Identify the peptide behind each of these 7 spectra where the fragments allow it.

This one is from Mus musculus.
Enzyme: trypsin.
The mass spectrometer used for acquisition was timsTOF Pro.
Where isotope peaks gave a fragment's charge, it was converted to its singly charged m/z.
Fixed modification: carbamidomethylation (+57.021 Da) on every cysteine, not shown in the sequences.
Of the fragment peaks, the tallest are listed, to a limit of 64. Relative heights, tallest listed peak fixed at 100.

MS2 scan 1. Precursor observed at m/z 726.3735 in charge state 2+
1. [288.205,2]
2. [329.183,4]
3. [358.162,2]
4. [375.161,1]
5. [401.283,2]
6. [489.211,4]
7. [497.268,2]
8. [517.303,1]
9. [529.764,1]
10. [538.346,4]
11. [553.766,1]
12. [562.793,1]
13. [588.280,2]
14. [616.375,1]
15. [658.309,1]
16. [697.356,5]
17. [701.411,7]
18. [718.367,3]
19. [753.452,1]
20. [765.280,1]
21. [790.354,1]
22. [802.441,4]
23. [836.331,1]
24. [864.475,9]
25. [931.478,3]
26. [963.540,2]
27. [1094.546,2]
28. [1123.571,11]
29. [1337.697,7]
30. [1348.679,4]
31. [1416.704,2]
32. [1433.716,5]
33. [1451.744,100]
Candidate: NK(+86.04)CVYYHILR (confidence 0.90)
Molecular formula: C66H102N18O17S | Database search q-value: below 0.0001 | Species: Mus musculus
Peaks accounted for: {"288.205": "y2", "401.283": "y3", "538.346": "y4", "701.411": "y5", "864.475": "y6", "963.540": "y7", "1123.571": "y8", "1337.697": "y9", "329.183": "b2", "489.211": "b3", "588.280": "b4", "553.766": "y8-NH3^2", "1451.744": "p"}

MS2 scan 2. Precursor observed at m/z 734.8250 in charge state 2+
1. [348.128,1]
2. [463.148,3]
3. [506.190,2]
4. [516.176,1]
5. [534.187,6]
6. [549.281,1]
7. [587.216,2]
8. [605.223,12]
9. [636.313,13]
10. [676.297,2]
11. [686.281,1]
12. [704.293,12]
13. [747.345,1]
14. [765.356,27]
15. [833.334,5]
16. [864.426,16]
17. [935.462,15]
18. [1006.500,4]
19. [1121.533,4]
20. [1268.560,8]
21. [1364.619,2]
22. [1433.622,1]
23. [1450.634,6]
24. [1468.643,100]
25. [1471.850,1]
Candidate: AEM(+15.99)DAAVESCK(+86.04)R (confidence 0.90)
Molecular formula: C57H97N17O24S2 | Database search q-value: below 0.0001 | Species: Mus musculus
Peaks accounted for: {"549.281": "y3", "636.313": "y4", "765.356": "y5", "864.426": "y6", "935.462": "y7", "1006.500": "y8", "1121.533": "y9", "1268.560": "y10", "463.148": "b4", "534.187": "b5", "605.223": "b6", "704.293": "b7", "833.334": "b8", "747.345": "y5-H2O", "516.176": "b5-H2O", "587.216": "b6-H2O", "686.281": "b7-H2O", "506.190": "a5", "676.297": "a7", "1468.643": "p"}

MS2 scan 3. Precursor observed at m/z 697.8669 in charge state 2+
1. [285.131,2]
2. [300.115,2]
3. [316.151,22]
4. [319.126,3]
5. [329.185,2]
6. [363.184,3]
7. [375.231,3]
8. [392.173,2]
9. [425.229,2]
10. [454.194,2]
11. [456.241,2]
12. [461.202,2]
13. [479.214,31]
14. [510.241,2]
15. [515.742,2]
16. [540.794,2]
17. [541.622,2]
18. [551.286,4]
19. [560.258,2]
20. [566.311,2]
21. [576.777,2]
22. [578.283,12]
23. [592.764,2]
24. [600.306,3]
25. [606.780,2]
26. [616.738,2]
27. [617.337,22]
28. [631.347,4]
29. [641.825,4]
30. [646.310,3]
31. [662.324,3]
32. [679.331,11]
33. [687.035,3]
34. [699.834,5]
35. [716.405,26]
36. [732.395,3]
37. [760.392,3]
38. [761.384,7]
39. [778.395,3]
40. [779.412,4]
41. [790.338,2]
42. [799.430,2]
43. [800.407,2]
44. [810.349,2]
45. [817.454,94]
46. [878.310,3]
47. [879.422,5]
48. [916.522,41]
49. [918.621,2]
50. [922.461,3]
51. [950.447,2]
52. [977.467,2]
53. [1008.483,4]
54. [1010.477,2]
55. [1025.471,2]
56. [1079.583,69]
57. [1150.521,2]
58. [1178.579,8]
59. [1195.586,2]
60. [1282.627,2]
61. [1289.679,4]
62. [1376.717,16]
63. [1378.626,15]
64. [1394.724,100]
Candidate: DK(+72.02)YVTVQNTVR (confidence 0.90)
Molecular formula: C60H99N17O21 | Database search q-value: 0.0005
Peaks accounted for: {"375.231": "y3", "617.337": "y5", "716.405": "y6", "817.454": "y7", "916.522": "y8", "1079.583": "y9", "316.151": "b2", "479.214": "b3", "578.283": "b4", "679.331": "b5", "778.395": "b6", "600.306": "y5-NH3", "631.347": "y10-H2O^2", "461.202": "b3-H2O", "760.392": "b6-H2O", "1394.724": "p", "329.185": "int. TVQ"}

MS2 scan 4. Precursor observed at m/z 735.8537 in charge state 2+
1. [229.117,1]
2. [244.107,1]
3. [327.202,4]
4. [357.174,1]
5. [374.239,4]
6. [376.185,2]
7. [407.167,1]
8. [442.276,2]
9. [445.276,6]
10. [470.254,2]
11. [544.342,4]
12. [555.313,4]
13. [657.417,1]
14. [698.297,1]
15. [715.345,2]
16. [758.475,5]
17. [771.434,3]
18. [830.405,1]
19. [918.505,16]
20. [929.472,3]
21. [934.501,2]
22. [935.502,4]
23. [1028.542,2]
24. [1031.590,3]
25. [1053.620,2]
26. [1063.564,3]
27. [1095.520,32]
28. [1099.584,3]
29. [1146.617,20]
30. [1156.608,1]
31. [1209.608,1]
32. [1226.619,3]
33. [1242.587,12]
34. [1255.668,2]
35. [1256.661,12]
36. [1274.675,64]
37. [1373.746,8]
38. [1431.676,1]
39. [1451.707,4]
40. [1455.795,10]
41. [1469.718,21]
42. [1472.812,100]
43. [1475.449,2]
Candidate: unknown

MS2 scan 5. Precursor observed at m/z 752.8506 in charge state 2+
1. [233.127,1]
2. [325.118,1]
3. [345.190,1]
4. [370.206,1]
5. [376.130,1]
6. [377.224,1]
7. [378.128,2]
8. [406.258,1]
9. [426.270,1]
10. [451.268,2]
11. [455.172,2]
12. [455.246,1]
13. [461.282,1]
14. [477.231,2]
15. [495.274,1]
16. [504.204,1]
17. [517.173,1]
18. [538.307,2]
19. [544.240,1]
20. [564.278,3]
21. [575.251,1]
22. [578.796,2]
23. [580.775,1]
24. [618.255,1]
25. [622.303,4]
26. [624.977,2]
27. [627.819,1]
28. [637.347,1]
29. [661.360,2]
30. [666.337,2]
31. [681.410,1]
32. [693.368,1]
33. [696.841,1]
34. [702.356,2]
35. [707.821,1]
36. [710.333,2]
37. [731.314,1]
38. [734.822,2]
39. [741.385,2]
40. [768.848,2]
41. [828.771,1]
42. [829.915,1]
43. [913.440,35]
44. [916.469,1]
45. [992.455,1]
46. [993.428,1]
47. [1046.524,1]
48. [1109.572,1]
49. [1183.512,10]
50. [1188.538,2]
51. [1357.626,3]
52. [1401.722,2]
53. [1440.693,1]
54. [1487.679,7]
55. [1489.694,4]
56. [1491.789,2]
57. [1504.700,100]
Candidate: FDDK(+86.04)PDYSYLR (confidence 0.90)
Molecular formula: C69H97N15O23 | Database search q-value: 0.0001
Peaks accounted for: {"451.268": "y3", "538.307": "y4", "913.440": "y7", "1357.626": "y10", "378.128": "b3", "1109.572": "y8-H2O", "1504.700": "p"}

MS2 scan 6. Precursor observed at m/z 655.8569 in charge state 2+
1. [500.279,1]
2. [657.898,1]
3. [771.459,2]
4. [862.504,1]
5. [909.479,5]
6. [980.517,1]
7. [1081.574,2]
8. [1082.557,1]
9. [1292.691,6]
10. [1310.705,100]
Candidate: KTTAPYK(+86.04)YPR (confidence 0.35)
Peaks accounted for: {"909.479": "y6", "980.517": "y7", "1081.574": "y8", "1310.705": "p"}

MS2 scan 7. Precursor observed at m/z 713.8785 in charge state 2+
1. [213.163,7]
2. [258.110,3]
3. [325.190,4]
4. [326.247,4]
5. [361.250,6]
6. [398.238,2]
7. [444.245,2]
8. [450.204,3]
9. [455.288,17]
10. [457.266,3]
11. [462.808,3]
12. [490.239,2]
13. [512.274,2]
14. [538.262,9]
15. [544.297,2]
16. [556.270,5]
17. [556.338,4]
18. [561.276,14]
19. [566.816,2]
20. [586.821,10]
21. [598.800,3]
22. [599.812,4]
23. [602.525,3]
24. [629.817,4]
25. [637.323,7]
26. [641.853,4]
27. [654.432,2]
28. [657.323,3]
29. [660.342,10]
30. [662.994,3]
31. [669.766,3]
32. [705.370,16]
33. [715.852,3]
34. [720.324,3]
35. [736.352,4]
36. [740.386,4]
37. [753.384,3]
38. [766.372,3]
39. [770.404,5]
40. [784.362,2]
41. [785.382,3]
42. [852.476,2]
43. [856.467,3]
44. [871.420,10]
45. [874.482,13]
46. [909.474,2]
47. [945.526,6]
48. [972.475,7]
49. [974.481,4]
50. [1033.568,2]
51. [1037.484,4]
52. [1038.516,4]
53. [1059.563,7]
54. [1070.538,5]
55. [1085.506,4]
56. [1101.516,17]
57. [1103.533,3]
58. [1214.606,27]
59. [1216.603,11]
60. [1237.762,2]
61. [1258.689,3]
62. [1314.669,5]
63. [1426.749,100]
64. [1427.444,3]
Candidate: IVLETSFEK(+86.04)M(+15.99)K (confidence 0.75) or IVLETSFEKM(+15.99)K(+86.04) (confidence 0.10)
Species: Mus musculus
Peaks accounted for (first sequence): {"637.323": "y4", "871.420": "y6", "972.475": "y7", "1101.516": "y8", "1214.606": "y9", "213.163": "b2", "326.247": "b3", "455.288": "b4", "556.338": "b5", "766.372": "y5-H2O", "598.800": "y9-H2O^2", "705.370": "p-NH3^2", "1426.749": "p"}